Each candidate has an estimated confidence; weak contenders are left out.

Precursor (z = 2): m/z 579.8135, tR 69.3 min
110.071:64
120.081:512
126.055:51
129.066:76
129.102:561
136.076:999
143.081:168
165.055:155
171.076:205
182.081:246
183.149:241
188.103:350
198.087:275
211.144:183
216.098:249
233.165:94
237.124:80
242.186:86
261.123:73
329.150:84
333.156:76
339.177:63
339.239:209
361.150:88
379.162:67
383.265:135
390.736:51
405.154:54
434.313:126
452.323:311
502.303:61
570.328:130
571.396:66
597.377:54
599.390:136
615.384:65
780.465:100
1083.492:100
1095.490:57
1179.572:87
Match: NTYPIKLFY
Posterior probability: 0.99
Mods: none
Molecular formula: C58H83N11O14
Calculated mass: 1157.6121 Da
Mass error: +0.3 ppm
Share of listed intensity explained: 66%
Cleavages seen: 5 of 8
Peak assignments: {"182.081": "y(1)", "329.150": "y(2)", "570.328": "y(4)", "780.465": "y(6)", "390.736": "y(6)++", "216.098": "b(2)", "379.162": "b(3)", "198.087": "b(2)-H2O", "361.150": "b(3)-H2O", "188.103": "a(2)", "183.149": "int PI-CO", "211.144": "int PI", "242.186": "int IK", "261.123": "int YP", "339.239": "int PIK", "452.323": "int PIKL", "502.303": "int YPIK", "599.390": "int PIKLF", "120.081": "immonium F", "136.076": "immonium Y"}

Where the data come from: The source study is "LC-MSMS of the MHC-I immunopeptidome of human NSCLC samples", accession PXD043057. The sample was obtained from Homo sapiens. The sample: material: lung tumor tissue; clinical group: non-small cell lung carcinoma; extract: MHC class I immunoprecipitation (W6/32), eluted peptides. The workflow contained no protease digestion step. The mass spectrometer was orbitrap.